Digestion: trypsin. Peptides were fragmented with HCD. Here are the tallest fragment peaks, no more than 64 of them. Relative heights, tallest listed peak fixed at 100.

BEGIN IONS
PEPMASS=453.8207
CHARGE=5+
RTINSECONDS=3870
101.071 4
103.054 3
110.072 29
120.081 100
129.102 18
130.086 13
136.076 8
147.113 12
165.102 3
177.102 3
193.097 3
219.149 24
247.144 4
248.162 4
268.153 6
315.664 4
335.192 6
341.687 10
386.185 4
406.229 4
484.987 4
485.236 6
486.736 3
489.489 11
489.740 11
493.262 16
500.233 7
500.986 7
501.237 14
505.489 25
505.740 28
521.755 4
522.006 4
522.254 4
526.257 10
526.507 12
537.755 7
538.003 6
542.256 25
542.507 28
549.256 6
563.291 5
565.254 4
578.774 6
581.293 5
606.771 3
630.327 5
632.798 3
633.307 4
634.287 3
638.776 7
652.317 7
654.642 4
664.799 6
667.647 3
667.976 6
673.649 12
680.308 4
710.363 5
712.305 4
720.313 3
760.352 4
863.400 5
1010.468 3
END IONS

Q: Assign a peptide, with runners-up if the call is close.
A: VFGYRSVQGDHEM(ox)IHSASTK
ID confidence: almost certain, 99%

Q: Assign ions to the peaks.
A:
  120.081 imm F
  110.072 imm H
  219.149 a2+
  129.102 y1-H2O+
  493.262 y5+
  501.237 y9-H2O++
  130.086 y1-NH3+
  147.113 y1+
  673.649 y18+++
  136.076 imm Y
  664.799 y12++
  335.192 y3+
  578.774 y10++
  630.327 y6+
  710.363 b6+
  247.144 b2+
  654.642 y17+++
  406.229 y4+
  248.162 y2+
  386.185 y10+++
  101.071 imm Q
  315.664 y6++
  632.798 y12-CH4SO++
  720.313 y13-NH3++

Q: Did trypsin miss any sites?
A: missed=1; after R5.

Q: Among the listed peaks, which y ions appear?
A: y1, y2, y3, y4, y5, y6, y10, y12, y17 and y18.

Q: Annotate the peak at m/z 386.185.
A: The peak at m/z 386.185 is y10+++: the last 10 residues (HEMIHSASTK), charge 3+.

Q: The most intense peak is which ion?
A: The m/z 120.081 peak is imm F, meaning the immonium ion of phenylalanine.